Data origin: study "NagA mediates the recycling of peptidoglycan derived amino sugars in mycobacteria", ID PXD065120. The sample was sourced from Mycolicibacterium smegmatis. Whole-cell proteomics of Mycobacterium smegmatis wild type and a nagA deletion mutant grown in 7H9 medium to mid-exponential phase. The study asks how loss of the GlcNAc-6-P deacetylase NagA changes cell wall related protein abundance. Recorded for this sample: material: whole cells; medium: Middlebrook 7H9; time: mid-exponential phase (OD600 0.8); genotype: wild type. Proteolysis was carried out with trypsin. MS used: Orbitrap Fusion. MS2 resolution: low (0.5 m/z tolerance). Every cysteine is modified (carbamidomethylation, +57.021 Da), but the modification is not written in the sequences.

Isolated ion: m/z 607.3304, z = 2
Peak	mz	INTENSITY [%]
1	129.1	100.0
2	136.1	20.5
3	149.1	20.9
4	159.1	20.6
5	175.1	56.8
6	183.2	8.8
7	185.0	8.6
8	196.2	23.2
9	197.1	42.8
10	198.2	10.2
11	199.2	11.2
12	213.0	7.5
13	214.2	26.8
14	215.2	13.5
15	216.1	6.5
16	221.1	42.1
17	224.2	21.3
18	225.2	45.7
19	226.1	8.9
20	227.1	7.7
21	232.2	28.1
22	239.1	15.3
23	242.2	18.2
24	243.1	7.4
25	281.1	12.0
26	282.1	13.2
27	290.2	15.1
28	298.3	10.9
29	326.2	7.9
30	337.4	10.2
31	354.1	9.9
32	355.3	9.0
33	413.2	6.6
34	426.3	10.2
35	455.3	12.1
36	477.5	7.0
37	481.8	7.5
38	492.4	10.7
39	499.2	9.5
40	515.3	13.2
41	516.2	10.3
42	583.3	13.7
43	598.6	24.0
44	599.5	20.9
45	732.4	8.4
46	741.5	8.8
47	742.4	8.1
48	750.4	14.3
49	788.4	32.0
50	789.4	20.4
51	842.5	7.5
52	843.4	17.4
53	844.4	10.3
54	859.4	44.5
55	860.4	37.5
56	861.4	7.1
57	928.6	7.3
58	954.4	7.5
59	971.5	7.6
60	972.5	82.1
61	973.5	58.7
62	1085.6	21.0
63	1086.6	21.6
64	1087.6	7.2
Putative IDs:
#1 KLLAGNTPEDR (confident, 99%)
PTMs: none | Monoisotopic mass: 1212.6463 Da | Precursor error: -0.0 ppm | Intensity explained: 43% | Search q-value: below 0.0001 | Source protein: Nuclease (MSMEI_0363, I7G300) | Position in protein: 946-956 | Observed mass: 1212.646 Da | Residues the ladder does not order: G5-T7, P8-E9
Labelled peaks: y9 972.5; y9 isotope 973.5; y1 175.1; b2-NH3 225.2; y8 859.4; y7 788.4; a2 214.2; parent-H2O 2+ 598.6; b2-H2O 224.2; y10 1085.6; y7 isotope 789.4; b2 242.2; y2 290.2; y4 516.2; b3-H2O 337.4; b4 426.3; y4-NH3 499.2; b3 355.3; y8-NH3 842.5; y9-H2O 954.4